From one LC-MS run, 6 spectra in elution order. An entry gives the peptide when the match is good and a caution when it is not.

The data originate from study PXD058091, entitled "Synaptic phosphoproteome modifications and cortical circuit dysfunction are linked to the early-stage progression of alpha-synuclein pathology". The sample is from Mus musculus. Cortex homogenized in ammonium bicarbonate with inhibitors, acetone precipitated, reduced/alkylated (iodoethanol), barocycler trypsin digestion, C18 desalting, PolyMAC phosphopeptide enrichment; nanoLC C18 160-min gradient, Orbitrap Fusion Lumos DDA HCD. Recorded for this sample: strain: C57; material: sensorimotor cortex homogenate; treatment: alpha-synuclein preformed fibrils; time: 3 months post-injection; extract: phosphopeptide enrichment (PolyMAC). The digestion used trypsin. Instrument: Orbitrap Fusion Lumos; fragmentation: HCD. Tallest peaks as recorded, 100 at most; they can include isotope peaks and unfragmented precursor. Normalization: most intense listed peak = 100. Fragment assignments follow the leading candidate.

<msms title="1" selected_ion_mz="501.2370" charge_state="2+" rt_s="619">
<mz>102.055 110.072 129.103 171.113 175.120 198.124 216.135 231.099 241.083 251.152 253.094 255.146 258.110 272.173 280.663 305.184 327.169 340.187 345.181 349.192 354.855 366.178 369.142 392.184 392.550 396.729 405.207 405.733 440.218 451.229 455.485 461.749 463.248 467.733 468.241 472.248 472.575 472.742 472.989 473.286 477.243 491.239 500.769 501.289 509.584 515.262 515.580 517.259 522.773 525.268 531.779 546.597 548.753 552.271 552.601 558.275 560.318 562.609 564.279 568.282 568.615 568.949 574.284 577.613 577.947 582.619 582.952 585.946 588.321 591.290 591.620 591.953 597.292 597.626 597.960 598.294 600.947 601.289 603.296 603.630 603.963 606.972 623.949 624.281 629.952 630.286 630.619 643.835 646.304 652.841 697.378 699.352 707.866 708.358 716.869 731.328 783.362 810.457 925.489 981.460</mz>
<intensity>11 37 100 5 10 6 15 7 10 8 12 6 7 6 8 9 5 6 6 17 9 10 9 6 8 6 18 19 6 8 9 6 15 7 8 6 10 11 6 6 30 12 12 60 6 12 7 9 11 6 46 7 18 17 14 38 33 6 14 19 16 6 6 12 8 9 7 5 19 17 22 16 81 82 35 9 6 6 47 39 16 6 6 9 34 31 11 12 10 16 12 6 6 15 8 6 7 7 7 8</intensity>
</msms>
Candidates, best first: unidentified

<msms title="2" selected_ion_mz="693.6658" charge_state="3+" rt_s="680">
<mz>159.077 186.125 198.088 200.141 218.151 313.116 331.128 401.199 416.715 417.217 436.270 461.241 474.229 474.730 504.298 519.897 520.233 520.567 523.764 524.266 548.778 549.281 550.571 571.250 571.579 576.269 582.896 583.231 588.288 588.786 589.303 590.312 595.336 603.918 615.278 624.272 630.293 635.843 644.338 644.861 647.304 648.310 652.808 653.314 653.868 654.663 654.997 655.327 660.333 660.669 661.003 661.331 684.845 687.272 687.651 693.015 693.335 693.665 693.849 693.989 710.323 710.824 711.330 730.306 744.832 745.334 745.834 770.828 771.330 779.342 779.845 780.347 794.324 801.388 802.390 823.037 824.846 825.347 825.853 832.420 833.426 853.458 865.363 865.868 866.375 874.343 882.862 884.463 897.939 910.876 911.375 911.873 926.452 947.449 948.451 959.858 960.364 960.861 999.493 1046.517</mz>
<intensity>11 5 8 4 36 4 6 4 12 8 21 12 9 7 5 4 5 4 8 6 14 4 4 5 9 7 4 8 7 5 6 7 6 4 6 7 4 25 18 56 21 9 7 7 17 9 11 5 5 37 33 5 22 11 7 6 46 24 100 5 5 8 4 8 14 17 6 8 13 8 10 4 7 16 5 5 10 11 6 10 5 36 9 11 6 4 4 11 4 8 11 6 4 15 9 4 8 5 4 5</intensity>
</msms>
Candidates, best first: none found

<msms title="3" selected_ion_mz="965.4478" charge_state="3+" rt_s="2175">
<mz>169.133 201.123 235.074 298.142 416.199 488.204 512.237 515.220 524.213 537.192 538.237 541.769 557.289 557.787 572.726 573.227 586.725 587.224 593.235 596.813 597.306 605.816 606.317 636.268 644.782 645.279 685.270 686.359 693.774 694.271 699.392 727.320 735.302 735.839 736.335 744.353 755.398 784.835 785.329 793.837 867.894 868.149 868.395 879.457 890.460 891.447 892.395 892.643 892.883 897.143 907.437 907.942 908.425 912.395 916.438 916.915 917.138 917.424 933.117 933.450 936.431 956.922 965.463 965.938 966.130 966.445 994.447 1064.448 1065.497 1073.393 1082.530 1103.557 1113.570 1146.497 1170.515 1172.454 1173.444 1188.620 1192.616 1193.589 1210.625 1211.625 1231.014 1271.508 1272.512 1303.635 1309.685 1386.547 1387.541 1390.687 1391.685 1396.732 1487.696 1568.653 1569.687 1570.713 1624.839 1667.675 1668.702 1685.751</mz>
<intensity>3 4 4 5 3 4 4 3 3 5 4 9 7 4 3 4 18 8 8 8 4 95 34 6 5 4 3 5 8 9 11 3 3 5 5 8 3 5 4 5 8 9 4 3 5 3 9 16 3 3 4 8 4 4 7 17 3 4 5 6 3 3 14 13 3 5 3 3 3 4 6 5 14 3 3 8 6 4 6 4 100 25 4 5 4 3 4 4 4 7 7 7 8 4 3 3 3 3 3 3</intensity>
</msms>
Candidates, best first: no peptide assigned

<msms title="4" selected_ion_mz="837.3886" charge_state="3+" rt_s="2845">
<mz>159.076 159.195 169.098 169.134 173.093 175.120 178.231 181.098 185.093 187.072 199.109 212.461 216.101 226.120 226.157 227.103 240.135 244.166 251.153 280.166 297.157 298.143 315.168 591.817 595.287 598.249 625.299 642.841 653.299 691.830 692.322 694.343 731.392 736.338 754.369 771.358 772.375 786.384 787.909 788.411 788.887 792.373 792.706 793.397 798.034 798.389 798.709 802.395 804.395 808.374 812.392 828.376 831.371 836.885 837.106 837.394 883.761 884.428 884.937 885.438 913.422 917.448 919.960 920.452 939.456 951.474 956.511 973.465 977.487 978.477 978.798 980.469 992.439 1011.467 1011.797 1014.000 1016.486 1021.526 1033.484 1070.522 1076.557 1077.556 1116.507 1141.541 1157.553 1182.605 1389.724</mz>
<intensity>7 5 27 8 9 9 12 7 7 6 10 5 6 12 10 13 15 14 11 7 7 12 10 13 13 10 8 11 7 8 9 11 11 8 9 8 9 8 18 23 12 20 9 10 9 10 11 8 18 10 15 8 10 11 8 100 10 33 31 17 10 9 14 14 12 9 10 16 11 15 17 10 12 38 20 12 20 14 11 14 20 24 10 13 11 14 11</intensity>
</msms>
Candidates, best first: none found

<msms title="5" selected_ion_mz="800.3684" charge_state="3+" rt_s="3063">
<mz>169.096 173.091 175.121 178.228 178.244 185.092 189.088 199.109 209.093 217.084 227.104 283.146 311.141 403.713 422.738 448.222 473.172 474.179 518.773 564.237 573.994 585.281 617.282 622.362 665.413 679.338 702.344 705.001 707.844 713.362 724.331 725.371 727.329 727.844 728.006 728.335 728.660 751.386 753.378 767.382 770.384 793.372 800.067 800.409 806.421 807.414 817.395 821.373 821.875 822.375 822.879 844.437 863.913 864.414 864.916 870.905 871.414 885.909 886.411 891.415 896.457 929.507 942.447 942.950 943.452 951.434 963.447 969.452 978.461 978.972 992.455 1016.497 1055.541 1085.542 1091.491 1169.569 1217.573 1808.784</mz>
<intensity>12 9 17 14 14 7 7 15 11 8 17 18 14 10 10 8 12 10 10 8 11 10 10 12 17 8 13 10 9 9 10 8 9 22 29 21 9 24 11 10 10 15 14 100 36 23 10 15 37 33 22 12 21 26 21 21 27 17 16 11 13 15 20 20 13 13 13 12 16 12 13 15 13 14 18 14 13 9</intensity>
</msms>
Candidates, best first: none found

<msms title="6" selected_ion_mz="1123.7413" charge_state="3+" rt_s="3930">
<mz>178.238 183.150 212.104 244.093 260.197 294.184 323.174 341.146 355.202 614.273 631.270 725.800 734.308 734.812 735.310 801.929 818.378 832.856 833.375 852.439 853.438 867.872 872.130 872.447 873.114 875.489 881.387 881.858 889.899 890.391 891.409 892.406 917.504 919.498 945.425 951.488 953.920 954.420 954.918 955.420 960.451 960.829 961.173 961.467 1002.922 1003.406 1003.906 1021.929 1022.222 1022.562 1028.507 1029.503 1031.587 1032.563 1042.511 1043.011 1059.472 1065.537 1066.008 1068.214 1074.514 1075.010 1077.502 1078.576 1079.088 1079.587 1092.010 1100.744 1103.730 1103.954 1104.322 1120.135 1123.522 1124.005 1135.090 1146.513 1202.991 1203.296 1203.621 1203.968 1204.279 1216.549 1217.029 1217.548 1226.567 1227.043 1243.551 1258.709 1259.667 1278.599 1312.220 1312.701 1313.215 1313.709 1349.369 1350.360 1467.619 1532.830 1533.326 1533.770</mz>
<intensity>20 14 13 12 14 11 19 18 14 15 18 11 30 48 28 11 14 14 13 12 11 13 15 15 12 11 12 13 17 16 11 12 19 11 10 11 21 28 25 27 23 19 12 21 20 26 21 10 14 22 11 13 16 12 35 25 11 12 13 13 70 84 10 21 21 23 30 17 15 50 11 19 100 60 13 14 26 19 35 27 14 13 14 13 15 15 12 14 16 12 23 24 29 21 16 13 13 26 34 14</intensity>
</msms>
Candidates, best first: no confident match